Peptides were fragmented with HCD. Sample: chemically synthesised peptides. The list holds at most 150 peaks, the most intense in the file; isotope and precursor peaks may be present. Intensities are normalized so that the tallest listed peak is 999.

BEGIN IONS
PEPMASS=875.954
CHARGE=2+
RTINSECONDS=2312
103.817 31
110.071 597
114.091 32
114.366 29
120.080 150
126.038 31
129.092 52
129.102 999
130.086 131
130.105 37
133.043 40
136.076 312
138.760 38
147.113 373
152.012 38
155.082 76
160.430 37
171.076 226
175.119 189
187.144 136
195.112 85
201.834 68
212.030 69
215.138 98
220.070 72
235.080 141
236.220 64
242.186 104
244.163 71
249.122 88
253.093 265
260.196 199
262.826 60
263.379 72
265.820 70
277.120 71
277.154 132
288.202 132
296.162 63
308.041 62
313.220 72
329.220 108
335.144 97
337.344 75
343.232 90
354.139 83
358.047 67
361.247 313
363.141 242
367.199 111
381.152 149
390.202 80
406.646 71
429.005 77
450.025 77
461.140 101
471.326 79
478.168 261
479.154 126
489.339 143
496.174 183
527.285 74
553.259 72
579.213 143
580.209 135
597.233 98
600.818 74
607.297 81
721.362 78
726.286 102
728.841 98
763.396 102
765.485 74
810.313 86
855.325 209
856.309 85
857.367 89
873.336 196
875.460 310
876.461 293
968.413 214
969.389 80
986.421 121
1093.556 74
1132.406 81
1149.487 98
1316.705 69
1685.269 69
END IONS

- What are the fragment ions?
  147.113 [y1+ +K], 260.196 [y2+ +L], 361.247 [y3+ +T], 489.339 [y4+ +K], 765.485 [y6+ +YI], 381.152 [b3+ +ENH], 496.174 [b4+ +D], 597.233 [b5+ +T], 873.336 [b7+ +FE], 986.421 [b8+ +L], 1149.487 [b9+ +Y], 129.102 [y1-H2O+], 130.086 [y1-NH3+], 242.186 [y2-H2O+], 343.232 [y3-H2O+], 471.326 [y4-H2O+], 363.141 [b3-H2O+], 478.168 [b4-H2O+], 479.154 [b4-NH3+], 579.213 [b5-H2O+], 726.286 [b6-H2O+], 855.325 [b7-H2O+], 856.309 [b7-NH3+], 968.413 [b8-H2O+], 969.389 [b8-NH3+], 187.144 [int. TL-CO], 215.138 [int. TL], 249.122 [int. TF], 253.093 [int. HD], 277.120 [int. FE], 277.154 [int. LY], 354.139 [int. HDT], 390.202 [int. FEL], 110.071 [immonium H], 120.080 [immonium F], 136.076 [immonium Y], 130.105 [y1-H2O+ 13C]

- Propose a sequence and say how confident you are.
  ENHDTFELYIKTLK
Certainty: high
Close rivals: none found